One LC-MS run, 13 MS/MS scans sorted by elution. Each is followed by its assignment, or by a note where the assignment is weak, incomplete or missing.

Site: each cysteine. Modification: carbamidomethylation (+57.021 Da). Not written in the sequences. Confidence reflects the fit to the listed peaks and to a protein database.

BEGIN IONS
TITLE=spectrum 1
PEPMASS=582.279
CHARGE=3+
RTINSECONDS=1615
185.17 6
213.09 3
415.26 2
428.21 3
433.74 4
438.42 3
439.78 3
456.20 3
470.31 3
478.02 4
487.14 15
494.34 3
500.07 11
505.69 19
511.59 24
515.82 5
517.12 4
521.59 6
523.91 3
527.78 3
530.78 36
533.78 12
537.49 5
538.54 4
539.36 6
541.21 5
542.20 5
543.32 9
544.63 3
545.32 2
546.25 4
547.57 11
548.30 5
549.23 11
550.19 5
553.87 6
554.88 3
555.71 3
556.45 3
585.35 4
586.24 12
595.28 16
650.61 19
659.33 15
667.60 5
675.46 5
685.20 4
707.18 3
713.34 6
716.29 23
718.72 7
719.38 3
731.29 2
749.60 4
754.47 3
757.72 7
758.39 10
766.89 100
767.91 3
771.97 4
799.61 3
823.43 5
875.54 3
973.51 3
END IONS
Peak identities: 470.31 y4, 585.35 y5, 713.34 y6, 973.51 y8, 487.14 y8++, 530.78 y9++, 595.28 y10++, 659.33 y11++, 716.29 y12++, 766.89 y13++, 511.59 y13+++, 823.43 y14++, 549.23 y14+++, 213.09 b2, 428.21 b4, 556.45 b5, 586.24 y10-H2O++, 185.17 a2, 650.61 y11-H2O++ or y11-NH3++
Best hit: VLTNQESPYQN[Deamidated]HTGR
Posterior probability: 0.85
Other contenders: VLTNQESPYQ[Deamidated]NHTGR [0.10]
The fragments leave the site open.
PTMs: deamidation on N11 | Elemental formula: C73H113N23O27 | Explained intensity: 58% | Observed mass: 1743.815 Da

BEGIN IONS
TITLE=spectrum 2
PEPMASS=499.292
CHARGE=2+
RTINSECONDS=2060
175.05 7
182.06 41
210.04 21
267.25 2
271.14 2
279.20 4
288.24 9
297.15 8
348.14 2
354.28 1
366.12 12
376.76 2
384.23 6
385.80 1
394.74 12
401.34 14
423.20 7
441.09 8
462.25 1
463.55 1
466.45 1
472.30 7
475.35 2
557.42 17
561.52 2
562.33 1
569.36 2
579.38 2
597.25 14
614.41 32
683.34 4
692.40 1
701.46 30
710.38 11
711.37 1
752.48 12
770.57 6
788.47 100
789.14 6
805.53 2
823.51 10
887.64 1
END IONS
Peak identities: no ion series assigned
Best hit: unidentified
Observed mass: 996.569 Da

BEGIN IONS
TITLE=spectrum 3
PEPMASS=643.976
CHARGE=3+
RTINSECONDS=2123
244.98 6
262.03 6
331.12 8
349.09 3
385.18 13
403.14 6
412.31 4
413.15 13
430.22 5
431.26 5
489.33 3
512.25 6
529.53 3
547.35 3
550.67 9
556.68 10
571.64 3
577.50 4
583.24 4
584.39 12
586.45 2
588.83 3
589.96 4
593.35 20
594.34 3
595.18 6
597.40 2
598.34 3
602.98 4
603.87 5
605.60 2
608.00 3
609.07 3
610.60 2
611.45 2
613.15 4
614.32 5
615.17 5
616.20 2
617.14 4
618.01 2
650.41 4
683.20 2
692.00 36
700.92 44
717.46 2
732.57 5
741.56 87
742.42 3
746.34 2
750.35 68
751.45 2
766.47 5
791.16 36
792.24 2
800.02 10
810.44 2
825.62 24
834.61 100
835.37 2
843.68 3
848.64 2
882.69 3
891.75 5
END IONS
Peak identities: no ion series assigned
Best hit: no confident match
Observed mass: 1928.906 Da

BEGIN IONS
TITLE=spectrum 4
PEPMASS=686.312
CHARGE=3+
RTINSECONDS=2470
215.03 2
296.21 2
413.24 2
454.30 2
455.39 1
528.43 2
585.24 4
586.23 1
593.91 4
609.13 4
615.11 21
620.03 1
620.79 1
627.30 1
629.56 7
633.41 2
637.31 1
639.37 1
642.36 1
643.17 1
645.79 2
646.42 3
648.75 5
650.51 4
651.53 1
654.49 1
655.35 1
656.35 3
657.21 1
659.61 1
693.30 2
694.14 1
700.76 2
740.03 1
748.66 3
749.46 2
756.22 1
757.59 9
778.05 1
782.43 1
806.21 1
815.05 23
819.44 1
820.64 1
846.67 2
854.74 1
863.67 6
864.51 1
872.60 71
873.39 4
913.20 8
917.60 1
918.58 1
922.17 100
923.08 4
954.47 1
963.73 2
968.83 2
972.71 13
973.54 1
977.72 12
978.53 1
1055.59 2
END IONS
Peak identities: 656.35 y6, 593.91 y11++, 629.56 y12++, 757.59 y14++, 815.05 y15++, 872.60 y16++, 922.17 y17++, 615.11 y17+++, 648.75 y18+++, 863.67 y16-H2O++, 913.20 y17-H2O++, 963.73 y18-H2O++, 972.71 y18++ or y9, 657.21 y6 13C
Best hit: LTVDDQQAMT[Dehydrated]GQMAGDHTR
Posterior probability: 0.60
Other contenders: LTVDDQQAMTGQMAGD[Dehydrated]HTR [0.10]
The fragments leave the site open.
Observed mass: 2055.914 Da

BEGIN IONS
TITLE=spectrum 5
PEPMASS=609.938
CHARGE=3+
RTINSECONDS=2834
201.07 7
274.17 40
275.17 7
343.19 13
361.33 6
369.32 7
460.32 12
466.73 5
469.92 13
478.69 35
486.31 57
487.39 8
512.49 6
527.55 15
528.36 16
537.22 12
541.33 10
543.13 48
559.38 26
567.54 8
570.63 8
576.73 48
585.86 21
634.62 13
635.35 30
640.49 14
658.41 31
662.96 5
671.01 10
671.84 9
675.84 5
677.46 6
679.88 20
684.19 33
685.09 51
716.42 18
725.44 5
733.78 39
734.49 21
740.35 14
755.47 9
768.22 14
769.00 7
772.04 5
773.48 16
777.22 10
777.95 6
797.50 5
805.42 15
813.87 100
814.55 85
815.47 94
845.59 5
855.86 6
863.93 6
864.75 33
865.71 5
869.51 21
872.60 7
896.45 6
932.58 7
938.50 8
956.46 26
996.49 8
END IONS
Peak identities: 274.17 y2, 486.31 y4, 716.42 y6, 869.51 y7, 956.46 y8, 478.69 y8++, 528.36 y9++, 585.86 y10++, 635.35 y11++, 685.09 y12++, 734.49 y13++, 814.55 y14++, 864.75 y15++, 201.07 b2, 361.33 b3, 460.32 b4, 559.38 b5, 658.41 b6, 773.48 b7, 872.60 b8, 777.95 b14++, 469.92 y8-H2O++, 675.84 y12-H2O++, 725.44 y13-H2O++, 805.42 y14-H2O++, 343.19 b3-H2O, 541.33 b5-H2O, 640.49 b6-H2O, 755.47 b7-H2O, 662.96 b12-H2O++, 487.39 y4 13C
Best hit: VTCVVVDVSEDDPDVR + an aluminium ion in place of three protons (+23.958 Da) (site open)
Posterior probability: 0.90
Observed mass: 1826.792 Da

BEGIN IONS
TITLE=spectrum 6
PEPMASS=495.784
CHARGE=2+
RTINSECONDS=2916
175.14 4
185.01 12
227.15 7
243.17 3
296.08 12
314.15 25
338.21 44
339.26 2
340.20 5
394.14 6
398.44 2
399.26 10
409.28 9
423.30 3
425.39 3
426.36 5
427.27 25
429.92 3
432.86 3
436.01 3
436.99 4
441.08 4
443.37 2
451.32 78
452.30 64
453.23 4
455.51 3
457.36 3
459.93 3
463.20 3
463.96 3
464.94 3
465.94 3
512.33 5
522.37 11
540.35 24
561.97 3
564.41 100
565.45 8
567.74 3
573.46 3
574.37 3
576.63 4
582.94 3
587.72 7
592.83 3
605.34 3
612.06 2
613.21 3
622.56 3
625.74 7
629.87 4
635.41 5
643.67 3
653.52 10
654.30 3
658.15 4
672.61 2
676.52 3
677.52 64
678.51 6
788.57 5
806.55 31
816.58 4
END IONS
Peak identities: 175.14 y1, 338.21 y2, 451.32 y3, 564.41 y4, 677.52 y5, 806.55 y6, 185.01 b2, 314.15 b3, 427.27 b4, 540.35 b5, 653.52 b6, 816.58 b7, 296.08 b3-H2O, 409.28 b4-H2O, 522.37 b5-H2O, 635.41 b6-H2O, 399.26 a4, 512.33 a5, 565.45 y4 13C, 678.51 y5 13C
Best hit: SPQ[Deamidated]LLIYR
Posterior probability: 0.90
Other contenders: SPQ[Deamidated]ILIYR [0.10]
These differ only by I and L, which have the same mass.
PTMs: deamidation on Q3 | Elemental formula: C46H75N11O13 | Explained intensity: 69% | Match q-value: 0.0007 | Observed mass: 989.553 Da

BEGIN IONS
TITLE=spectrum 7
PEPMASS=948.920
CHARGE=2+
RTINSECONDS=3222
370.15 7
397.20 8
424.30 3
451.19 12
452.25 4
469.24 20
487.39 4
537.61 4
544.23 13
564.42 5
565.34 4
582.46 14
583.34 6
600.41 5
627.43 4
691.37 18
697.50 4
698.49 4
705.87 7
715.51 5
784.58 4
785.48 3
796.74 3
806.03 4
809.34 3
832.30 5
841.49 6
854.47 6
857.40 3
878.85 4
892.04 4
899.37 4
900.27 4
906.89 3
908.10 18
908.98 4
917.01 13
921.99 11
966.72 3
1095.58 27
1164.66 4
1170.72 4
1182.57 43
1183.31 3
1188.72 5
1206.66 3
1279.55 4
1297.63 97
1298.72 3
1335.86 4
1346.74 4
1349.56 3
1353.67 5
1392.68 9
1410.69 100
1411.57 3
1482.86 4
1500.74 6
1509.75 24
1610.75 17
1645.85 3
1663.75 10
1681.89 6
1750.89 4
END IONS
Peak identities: 397.20 y3, 544.23 y4, 691.37 y5, 854.47 y6, 1095.58 y9, 1182.57 y10, 1297.63 y11, 1410.69 y12, 705.87 y12++, 1509.75 y13, 1610.75 y14, 806.03 y14++, 1681.89 y15, 841.49 y15++, 892.04 y16++, 487.39 b5, 600.41 b6, 715.51 b7, 1206.66 b12, 1353.67 b13, 1500.74 b14, 1663.75 b15, 1750.89 b16, 1164.66 y10-H2O, 1279.55 y11-H2O, 1392.68 y12-H2O, 469.24 b5-H2O, 582.46 b6-H2O, 697.50 b7-H2O, 784.58 b8-H2O, 1188.72 b12-H2O, 1645.85 b15-H2O, 1298.72 y11 13C, 1411.57 y12 13C
Best hit: NTATVLDSDGS[Dehydrated]YFM[Oxidation]YSK
Posterior probability: 0.75
Other contenders: NTATVLDSD[Dehydrated]GSYFM[Oxidation]YSK [0.10]
The fragments leave the site open.
Observed mass: 1895.825 Da

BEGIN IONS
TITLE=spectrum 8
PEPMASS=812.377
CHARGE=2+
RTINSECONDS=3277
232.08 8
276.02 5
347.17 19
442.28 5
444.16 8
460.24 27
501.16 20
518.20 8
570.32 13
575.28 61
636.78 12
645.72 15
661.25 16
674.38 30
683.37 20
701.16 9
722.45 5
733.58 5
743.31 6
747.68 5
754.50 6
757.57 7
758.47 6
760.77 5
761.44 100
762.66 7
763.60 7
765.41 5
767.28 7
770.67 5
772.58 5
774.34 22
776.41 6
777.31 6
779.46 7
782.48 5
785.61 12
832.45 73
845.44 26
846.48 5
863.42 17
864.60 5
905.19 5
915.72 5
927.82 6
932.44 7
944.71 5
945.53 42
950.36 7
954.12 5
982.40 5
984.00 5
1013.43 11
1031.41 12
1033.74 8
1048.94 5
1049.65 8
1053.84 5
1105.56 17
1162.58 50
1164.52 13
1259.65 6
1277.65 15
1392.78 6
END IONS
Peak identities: 232.08 y2, 347.17 y3, 460.24 y4, 575.28 y5, 674.38 y6, 761.44 y7, 832.45 y8, 945.53 y9, 1105.56 y10, 1162.58 y11, 645.72 y12++, 863.42 b8, 950.36 b9, 1049.65 b10, 1164.52 b11, 1277.65 b12, 1392.78 b13, 442.28 y4-H2O, 743.31 y7-H2O, 636.78 y12-H2O++, 444.16 b4-H2O, 501.16 b5-H2O, 661.25 b6-H2O, 774.34 b7-H2O, 845.44 b8-H2O, 932.44 b9-H2O, 1031.41 b10-H2O, 1259.65 b12-H2O, 864.60 b8 13C
Best hit: EGFQGCLASVDLN[Deamidated]GR
Posterior probability: 0.98
PTMs: deamidation on N13 | Elemental formula: C67H106N20O25S | Explained intensity: 73% | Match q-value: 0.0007 | Observed mass: 1622.739 Da

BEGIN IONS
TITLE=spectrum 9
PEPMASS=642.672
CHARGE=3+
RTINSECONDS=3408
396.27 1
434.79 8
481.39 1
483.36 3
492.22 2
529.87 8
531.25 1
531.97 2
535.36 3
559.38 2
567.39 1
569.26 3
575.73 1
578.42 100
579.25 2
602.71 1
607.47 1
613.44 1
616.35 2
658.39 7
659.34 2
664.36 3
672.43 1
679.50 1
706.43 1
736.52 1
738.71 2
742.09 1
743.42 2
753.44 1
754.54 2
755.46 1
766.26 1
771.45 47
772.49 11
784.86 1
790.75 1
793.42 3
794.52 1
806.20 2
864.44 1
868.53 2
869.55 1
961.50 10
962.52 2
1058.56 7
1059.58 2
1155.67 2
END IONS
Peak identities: 535.36 y4, 664.36 y5, 793.42 y6, 961.50 y8, 1058.56 y9, 529.87 y9++, 578.42 y10++, 658.39 b6, 771.45 b7, 868.53 b8, 434.79 b8++, 483.36 b9++, 569.26 y10-H2O++, 754.54 b7-NH3, 743.42 a7, 659.34 b6 13C, 755.46 b7-NH3 13C, 772.49 b7 13C, 794.52 y6 13C, 869.55 b8 13C, 962.52 y8 13C, 1059.58 y9 13C
Best hit: APQVYVLPPPAEEMTK[Formyl]K
Posterior probability: 0.85
PTMs: formylation on K16 | Elemental formula: C88H140N20O26S | Explained intensity: 86% | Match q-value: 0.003 | Observed mass: 1924.994 Da

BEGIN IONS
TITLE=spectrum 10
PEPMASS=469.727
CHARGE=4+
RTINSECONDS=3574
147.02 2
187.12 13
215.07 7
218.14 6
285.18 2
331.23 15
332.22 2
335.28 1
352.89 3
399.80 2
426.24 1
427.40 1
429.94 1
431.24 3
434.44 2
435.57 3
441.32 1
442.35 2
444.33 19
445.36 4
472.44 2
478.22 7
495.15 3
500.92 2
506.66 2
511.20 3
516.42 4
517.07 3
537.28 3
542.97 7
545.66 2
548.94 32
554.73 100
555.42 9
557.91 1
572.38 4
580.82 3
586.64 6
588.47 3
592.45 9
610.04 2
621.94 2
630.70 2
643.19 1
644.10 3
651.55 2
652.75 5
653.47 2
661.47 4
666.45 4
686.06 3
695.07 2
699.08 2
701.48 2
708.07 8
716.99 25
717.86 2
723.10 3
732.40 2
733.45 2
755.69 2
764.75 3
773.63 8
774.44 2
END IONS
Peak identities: 218.14 y2, 331.23 y3, 444.33 y4, 572.38 y5, 554.73 y13+++, 592.45 y14+++, 215.07 b2, 652.75 b10++, 555.42 y5-NH3, 187.12 a2, 548.94 y13-H2O+++ or y13-NH3+++, 716.99 y11++ or b11++, 445.36 y4 13C
Best hit: TLNDMRQEYEQLIAK, carrying an aluminium ion in place of three protons (+23.958 Da) at an undetermined site
Posterior probability: 0.90
Observed mass: 1874.879 Da

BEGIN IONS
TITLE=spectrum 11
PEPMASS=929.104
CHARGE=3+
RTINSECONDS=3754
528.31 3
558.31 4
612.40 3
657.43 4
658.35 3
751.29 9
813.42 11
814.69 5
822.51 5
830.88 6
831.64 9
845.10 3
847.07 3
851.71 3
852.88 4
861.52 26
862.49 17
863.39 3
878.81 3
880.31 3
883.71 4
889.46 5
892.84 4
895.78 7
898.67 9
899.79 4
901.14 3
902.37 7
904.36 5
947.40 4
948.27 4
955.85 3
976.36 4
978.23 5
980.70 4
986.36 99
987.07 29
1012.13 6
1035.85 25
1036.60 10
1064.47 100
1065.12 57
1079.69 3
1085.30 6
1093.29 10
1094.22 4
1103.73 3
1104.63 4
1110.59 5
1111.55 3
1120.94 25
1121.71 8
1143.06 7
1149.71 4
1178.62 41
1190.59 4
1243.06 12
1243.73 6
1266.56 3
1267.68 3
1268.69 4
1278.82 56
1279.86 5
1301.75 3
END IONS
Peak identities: 861.52 y9, 751.29 y15++, 831.64 y16++, 986.36 y18++, 1035.85 y19++, 1064.47 y20++, 1120.94 y21++, 1178.62 y22++, 1243.06 y23++, 1278.82 y24++, 657.43 b6, 813.42 b8, 976.36 b9, 862.49 y9 13C
Best hit: VEAEDLGVYFCSQ[Deamidated]STHVPPTFGGGTK isolated at M+1
Posterior probability: 0.85
PTMs: deamidation on Q13 | Elemental formula: C123H182N30O42S | Explained intensity: 59% | Observed mass: 2784.290 Da (M+1 peak)

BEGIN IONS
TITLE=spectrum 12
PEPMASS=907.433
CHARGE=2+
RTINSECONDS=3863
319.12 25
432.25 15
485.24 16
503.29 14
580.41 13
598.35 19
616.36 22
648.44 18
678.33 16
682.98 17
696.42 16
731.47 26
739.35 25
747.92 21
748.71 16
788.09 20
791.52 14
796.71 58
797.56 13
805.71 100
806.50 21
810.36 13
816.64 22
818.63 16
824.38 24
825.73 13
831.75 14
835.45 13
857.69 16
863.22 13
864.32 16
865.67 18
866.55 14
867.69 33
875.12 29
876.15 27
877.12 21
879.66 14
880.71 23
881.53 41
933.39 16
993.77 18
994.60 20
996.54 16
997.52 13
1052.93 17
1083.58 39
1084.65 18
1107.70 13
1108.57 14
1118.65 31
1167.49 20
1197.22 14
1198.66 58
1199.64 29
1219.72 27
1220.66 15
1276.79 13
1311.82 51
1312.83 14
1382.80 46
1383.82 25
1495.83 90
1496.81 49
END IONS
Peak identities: 319.12 y2, 432.25 y3, 696.42 y5, 824.38 y6, 881.53 y7, 996.54 y8, 1083.58 y9, 1198.66 y10, 1311.82 y11, 503.29 b5, 616.36 b6, 731.47 b7, 818.63 b8, 933.39 b9, 1118.65 b11, 1219.72 b12, 1382.80 b13, 1495.83 b14, 805.71 b15++, 485.24 b5-H2O, 598.35 b6-H2O, 1084.65 y9 13C, 1199.64 y10 13C, 1220.66 b12 13C, 1312.83 y11 13C, 1383.82 b13 13C, 1496.81 b14 13C
Best hit: SSQSLLDSDGKTYLNW
Posterior probability: 0.99
PTMs: none | Elemental formula: C79H120N20O29 | Explained intensity: 55% | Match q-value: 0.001 | Observed mass: 1812.851 Da | Peptide ends: one end was not made by the enzyme

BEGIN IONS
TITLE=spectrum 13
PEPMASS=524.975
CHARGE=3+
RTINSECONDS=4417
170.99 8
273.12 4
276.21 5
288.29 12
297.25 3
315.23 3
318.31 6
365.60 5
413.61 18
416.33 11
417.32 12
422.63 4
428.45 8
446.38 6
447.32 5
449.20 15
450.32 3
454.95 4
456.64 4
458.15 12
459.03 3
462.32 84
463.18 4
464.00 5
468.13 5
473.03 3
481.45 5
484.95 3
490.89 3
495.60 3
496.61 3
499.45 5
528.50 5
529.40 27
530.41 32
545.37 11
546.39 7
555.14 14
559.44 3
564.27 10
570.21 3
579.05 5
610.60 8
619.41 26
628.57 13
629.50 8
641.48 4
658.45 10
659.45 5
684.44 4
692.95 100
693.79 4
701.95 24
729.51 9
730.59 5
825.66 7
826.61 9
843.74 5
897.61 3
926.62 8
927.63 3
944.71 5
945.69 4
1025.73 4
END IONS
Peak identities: 288.29 y2, 417.32 y3, 530.41 y4, 629.50 y5, 315.23 y5++, 458.15 y9++, 564.27 y11++, 628.57 y12++, 701.95 y13++, 318.31 b3, 446.38 b4, 545.37 b5, 658.45 b6, 729.51 b7, 944.71 b10, 473.03 b10++, 579.05 b12++, 897.61 y9-H2O, 619.41 y12-H2O++, 692.95 y13-H2O++, 641.48 b6-NH3, 926.62 b10-H2O, 659.45 b6 13C, 927.63 b10-H2O 13C
Best hit: GLFQVLAGGTVLQ[Deamidated]LR
Posterior probability: 0.98
PTMs: deamidation on Q13 | Elemental formula: C72H121N19O20 | Explained intensity: 50% | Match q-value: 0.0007 | Observed mass: 1571.903 Da

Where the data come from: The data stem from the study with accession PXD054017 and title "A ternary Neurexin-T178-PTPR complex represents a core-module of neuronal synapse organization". Organisms in this study: Mus musculus and Rattus norvegicus. The sample: material: brain membrane fraction; genotype: HA-CBLN1 knock-in; treatment: affinity purification with anti-HA-CBLN1; method: Orbitrap Elite, CID top10. Cleaved with trypsin. Low-resolution MS/MS; allow 0.5 m/z on fragment masses.